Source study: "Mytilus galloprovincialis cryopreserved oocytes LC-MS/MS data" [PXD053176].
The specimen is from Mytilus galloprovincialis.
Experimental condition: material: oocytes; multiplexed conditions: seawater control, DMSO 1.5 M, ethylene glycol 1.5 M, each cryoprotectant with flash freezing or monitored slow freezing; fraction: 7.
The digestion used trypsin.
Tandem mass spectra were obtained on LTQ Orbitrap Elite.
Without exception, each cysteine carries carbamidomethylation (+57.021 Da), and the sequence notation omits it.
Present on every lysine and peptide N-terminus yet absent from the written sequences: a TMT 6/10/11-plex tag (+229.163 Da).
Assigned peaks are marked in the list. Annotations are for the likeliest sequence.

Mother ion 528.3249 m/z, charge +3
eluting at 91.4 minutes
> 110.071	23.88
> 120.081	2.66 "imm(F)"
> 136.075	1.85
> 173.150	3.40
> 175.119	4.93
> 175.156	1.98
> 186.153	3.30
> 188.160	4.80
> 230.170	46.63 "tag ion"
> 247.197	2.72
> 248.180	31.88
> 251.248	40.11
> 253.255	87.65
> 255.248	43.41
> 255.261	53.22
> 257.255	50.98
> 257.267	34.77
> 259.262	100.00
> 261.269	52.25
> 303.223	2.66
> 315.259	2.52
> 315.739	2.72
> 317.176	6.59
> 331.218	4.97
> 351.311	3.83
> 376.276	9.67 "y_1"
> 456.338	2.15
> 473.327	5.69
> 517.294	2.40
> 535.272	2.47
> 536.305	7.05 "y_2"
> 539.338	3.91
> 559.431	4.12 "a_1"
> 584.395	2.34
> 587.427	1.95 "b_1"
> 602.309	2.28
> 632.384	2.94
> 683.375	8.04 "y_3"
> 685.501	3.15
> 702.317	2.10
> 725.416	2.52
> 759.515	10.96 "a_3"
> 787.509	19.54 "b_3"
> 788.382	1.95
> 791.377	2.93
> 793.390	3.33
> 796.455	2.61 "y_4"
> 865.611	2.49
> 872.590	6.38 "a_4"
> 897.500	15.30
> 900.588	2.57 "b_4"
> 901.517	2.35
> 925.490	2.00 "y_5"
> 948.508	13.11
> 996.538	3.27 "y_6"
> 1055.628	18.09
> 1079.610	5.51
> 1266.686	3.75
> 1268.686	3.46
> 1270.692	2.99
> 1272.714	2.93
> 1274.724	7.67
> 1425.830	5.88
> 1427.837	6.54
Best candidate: KAEIFCK (90%)
PTMs: only the fixed ones | Molecular formula: C64[13C]12H126N13[15N]3O17S | Precursor mass error: +0.5 ppm | Share of listed intensity explained: 16% | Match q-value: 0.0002 | Species: Mytilus galloprovincialis | Observed mass: 1581.953 Da